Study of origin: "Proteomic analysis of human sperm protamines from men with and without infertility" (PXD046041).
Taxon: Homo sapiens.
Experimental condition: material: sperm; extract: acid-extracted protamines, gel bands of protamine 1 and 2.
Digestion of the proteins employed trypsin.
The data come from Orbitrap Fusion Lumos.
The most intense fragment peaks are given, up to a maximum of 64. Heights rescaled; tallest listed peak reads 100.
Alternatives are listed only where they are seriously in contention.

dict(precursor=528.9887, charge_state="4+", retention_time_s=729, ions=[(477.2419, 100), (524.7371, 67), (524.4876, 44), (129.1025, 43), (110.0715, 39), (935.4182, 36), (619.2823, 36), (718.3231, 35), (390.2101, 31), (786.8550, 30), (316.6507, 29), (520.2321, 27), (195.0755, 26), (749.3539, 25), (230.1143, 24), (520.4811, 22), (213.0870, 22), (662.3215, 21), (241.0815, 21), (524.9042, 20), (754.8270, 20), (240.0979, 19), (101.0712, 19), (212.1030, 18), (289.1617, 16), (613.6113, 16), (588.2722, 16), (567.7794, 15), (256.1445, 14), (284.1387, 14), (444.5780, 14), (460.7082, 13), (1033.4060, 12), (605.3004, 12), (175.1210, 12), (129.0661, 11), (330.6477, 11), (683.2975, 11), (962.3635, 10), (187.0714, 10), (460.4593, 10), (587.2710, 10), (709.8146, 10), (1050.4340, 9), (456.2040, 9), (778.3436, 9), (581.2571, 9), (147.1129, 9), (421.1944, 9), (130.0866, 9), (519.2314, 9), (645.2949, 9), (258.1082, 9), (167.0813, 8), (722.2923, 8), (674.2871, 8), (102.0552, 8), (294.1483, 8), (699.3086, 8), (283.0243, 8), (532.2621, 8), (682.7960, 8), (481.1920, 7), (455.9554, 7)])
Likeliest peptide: QEPWHGEN[Deamidated]AKGESGQSTNR
Match confidence: 95%
Modified residues: deamidation on N8; Molecular formula: C86H129N29O34; Theoretical neutral mass: 2111.9257 Da; Mass error: +0.0 ppm; Backbone bonds with an ion: 13 of 18; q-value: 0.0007; Protein: Semenogelin-1 (SEMG1, P04279); Protein's organism: Homo sapiens
Ions assigned: a1 at 101.0712, immonium E at 102.0552, immonium H at 110.0715, y1 at 175.1210, int(GE) at 187.0714, a2 at 230.1143, b2-H2O at 240.0979, b2-NH3 at 241.0815, int(PW-CO) at 256.1445, b2 at 258.1082, int(PW) at 284.1387, y2 at 289.1617, y5-H2O(2+) at 294.1483, b5-H2O(2+) at 330.6477, y3 at 390.2101, y4 at 477.2419, b8-H2O(2+) at 481.1920, prec-H2O(4+) at 524.4876, prec-NH3(4+) at 524.7371, y15(3+) at 524.9042, y10(2+) at 532.2621, y11(2+) at 567.7794, b10-NH3(2+) at 581.2571, y5-NH3 at 588.2722, y5 at 605.3004, y17(3+) at 619.2823, y6-NH3 at 645.2949, y6 at 662.3215, b12-NH3(2+) at 674.2871, b12(2+) at 682.7960, b12(2+) iso1 at 683.2975, y14-NH3(2+) at 709.8146, y14(2+) at 718.3231, int(PWHGEN[Deamidated]) at 722.2923, y7 at 749.3539, b14(2+) at 754.8270, y15-NH3(2+) at 778.3436, y15(2+) at 786.8550, y9 at 935.4182, b8-NH3 at 962.3635, b9-NH3 at 1033.4060, b9 at 1050.4340